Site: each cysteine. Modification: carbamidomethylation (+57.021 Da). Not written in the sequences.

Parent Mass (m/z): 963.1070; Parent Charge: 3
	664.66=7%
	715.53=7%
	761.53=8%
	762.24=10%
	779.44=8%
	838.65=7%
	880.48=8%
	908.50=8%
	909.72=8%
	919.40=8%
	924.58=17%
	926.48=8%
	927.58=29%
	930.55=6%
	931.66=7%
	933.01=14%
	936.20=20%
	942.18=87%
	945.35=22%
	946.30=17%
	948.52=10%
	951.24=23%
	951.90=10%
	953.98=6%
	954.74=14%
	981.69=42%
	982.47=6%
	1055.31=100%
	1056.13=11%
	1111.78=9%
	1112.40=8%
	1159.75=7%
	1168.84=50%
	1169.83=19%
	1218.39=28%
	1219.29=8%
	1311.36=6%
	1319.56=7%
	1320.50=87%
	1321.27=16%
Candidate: unassigned

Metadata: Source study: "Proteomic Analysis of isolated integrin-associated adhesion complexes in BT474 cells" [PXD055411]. The sample material stems from Homo sapiens. Conditions of this sample: strain: BT474; material: isolated integrin-associated adhesion complexes. MS/MS acquired on LTQ FT. The fragment scans are low resolution (about ±0.5 m/z).